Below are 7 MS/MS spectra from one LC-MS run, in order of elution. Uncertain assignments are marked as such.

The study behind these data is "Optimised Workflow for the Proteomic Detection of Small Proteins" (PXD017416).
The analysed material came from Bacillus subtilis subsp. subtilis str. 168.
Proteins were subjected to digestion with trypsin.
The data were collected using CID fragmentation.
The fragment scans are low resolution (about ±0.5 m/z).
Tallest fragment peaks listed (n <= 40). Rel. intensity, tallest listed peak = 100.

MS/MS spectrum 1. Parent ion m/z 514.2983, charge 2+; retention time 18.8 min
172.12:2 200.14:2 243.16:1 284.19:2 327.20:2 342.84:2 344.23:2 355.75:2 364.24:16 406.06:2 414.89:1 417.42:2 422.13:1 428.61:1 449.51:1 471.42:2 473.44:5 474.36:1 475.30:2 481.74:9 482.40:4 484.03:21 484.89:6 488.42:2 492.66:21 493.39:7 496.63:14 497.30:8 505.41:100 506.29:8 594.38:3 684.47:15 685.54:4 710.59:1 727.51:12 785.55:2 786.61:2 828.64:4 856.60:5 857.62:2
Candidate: [Carbamyl]-QATPGGVVKK
P(correct): 0.35
Competing matches: something unlisted [0.65]
Precursor neutral mass: 1026.582 Da
Labelled peaks:
473.44 → y4
474.36 → y4 13C
505.41 → precursor-H2O 2+
684.47 → y7
685.54 → y7 13C
785.55 → y8
856.60 → y9
857.62 → y9 13C

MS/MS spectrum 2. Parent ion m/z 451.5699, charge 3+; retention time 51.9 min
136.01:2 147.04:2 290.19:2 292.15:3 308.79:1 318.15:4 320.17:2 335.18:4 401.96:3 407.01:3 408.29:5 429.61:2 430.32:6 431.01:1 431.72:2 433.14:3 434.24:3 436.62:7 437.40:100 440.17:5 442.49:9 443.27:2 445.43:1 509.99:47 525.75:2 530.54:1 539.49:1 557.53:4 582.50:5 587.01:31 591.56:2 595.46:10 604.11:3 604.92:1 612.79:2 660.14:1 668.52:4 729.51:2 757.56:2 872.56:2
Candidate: YK[Carbamyl]DTWRALEK
P(correct): 0.50
Competing matches: [Carbamyl]-YKDTWRALEK [0.40]
Protein: Glyoxal reductase (yvgN, O32210)
Protein's organism: Bacillus subtilis
Precursor neutral mass: 1351.688 Da
Labelled peaks (top candidate):
318.15 → b2-NH3
335.18 → b2
401.96 → y6 2+
433.14 → b3-NH3
509.99 → y8 2+
595.46 → y9 2+
604.11 → b9 2+

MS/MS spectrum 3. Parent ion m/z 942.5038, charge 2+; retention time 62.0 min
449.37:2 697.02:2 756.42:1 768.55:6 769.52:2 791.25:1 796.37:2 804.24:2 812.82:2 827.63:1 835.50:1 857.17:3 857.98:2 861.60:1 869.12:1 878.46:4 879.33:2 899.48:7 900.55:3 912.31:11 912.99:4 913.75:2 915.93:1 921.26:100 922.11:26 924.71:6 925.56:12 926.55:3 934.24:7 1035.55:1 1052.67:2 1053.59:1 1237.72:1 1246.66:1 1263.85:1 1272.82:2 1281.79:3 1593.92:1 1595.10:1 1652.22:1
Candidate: [Carbamyl]-LFITEGKQGVRYSAGSK
P(correct): 0.40
Competing matches: something unlisted [0.60]
Precursor neutral mass: 1882.993 Da
Labelled peaks:
449.37 → y5
768.55 → y7
769.52 → y7 13C
924.71 → y9
1272.82 → b11
1593.92 → b14
1595.10 → b14 13C

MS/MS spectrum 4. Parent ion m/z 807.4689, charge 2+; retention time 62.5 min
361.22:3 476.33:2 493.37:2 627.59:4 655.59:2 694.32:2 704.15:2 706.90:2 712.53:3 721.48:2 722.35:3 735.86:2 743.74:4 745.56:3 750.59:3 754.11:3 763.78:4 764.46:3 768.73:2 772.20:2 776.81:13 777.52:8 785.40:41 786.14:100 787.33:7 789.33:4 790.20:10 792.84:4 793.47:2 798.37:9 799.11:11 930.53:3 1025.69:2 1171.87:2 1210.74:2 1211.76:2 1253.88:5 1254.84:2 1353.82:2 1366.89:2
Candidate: [Carbamyl]-AIQLSKGQRIDLTK
P(correct): 0.40
Competing matches: something unlisted [0.60]
Precursor neutral mass: 1612.923 Da
Labelled peaks:
361.22 → y3
476.33 → y4
627.59 → b11 2+
745.56 → y6
750.59 → y13 2+
798.37 → precursor-H2O 2+
930.53 → y8
1025.69 → b9
1253.88 → b11
1254.84 → b11 13C
1366.89 → b12

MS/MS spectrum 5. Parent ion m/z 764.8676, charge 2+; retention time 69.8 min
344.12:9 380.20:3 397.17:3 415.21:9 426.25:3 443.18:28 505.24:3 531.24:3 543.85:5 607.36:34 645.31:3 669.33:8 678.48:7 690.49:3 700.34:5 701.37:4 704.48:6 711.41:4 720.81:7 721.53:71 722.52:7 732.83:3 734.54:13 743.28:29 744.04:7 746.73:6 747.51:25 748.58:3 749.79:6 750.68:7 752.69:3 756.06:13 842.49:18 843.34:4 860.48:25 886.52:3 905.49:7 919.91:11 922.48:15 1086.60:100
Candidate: [Carbamidomethyl]-GDNVPEPGVPESFK
P(correct): 0.35
Competing matches: something unlisted [0.65]
Precursor neutral mass: 1527.721 Da
Labelled peaks:
344.12 → b3
415.21 → a4
426.25 → b4-NH3
443.18 → b4
543.85 → y10 2+
607.36 → y5
669.33 → b6
756.06 → precursor-H2O 2+
842.49 → y8-H2O
843.34 → y8-H2O 13C
860.48 → y8
905.49 → b9-NH3
922.48 → b9
1086.60 → y10

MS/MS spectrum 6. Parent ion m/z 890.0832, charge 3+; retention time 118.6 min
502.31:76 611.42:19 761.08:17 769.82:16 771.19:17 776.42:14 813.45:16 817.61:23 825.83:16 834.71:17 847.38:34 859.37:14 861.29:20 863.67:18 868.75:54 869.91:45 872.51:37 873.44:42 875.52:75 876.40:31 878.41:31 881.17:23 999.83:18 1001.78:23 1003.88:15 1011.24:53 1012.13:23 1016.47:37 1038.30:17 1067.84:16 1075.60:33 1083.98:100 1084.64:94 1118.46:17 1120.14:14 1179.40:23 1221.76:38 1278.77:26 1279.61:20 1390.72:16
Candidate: [Carbamyl]-MHGLGNSYIYVNQFEEQLPEEK
P(correct): 0.35
Competing matches: something unlisted [0.65]
Precursor neutral mass: 2667.228 Da
Labelled peaks:
502.31 → y4
761.08 → b13 2+
834.71 → b14 2+
872.51 → y7
1001.78 → y8
1016.47 → b9
1083.98 → b18 2+
1179.40 → y20 2+ or b10
1278.77 → b11
1279.61 → b11 13C
1390.72 → y11

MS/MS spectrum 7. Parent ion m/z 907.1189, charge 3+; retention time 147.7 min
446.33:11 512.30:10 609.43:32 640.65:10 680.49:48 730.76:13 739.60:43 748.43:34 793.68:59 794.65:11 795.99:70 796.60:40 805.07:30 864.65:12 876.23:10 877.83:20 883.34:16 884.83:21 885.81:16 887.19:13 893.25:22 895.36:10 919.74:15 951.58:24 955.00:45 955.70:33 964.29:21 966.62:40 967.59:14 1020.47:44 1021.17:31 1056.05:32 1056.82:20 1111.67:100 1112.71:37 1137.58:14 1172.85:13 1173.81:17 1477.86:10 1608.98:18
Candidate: [Carbamyl]-ILIFGHQNPDTDTIC[Carbamidomethyl]SAIAYADLK
P(correct): 0.25
Competing matches: something unlisted [0.75]
Precursor neutral mass: 2718.335 Da
Labelled peaks:
446.33 → y4
609.43 → y5
640.65 → b11 2+
680.49 → y6
730.76 → y20 3+
739.60 → b13-H2O 2+
748.43 → b13 2+
793.68 → y7
794.65 → y7 13C
795.99 → b14-H2O 2+
805.07 → b14 2+
864.65 → y8
876.23 → b15-H2O 2+
877.83 → y16 2+
884.83 → b15 2+
919.74 → b16-H2O 2+
951.58 → y9
955.00 → b17-H2O 2+
964.29 → b17 2+
966.62 → b8
967.59 → b8 13C
1020.47 → b18 2+
1056.05 → b19 2+
1111.67 → y10
1112.71 → y10 13C
1137.58 → b20 2+
1477.86 → b13-H2O
1608.98 → b14